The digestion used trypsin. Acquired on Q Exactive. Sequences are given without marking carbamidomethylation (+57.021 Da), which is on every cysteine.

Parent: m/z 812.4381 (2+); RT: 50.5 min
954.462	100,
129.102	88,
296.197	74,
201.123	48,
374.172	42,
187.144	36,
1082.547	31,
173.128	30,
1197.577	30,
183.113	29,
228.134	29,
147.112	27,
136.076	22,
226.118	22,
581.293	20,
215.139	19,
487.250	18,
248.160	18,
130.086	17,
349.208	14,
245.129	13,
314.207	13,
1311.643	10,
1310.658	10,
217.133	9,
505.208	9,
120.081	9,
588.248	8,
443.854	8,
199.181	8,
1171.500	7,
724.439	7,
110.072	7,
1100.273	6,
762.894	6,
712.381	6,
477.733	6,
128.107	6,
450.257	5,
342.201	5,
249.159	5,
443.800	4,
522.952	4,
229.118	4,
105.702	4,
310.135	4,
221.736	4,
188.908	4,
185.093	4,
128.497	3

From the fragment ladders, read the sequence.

Charge 2+ and m/z 812.4381 put the neutral mass of the precursor at 1622.862 Da.

The y-ion series, read from the C-terminus, with a start of 19.018 (water plus a proton):
y1 147.112: +128.094 = K
y2 248.160: +101.048 = T
y3 349.208: +101.048 = T
y4 450.257: +101.049 = T
y5 581.293: +131.036 = M
y ion 954.462: +373.169 = residues not identified by this step
y ion 1082.547: +128.085 = K
y ion 1197.577: +115.030 = D
y ion 1310.658: +113.081 = L/I
What remains between the final y ion and the whole peptide (MH+)? 313.21 = residues not identified by this step

The b series goes from the N-terminus, and its starting value is a proton (1.007):
b2 201.123: +200.116 = a gap consistent with L/I + S, or T + V
b3 314.207: +113.084 = L/I

Putting the steps together: <gap 200.116>LLDK<gap 373.169>MTTTK. This is not a full sequence. Any L could be I.

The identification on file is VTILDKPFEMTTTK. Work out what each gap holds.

VT accounts for the 200.116 gap (calc. 200.116).
PFE accounts for the 373.169 gap (calc. 373.164).
Total: 1622.859 Da calculated, 1622.862 Da from the precursor.

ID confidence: high, 99%
What each peak is:
y8	954.462
y1-H2O	129.102
b3-H2O	296.197
b2	201.123
int(PFE)	374.172
int(TI-CO)	187.144
y9	1082.547
a2	173.128
y10	1197.577
b2-H2O	183.113
y1	147.112
y5	581.293
int(TI)	215.139
y2	248.160
y1-NH3	130.086
y3	349.208
int(PF)	245.129
b3	314.207
y11	1310.658
int(PF-CO)	217.133
int(PFEM)	505.208
F immonium	120.081
y13^2	762.894
y12^2	712.381
y8^2	477.733
y4	450.257
int(ILD)	342.201
int(LD)	229.118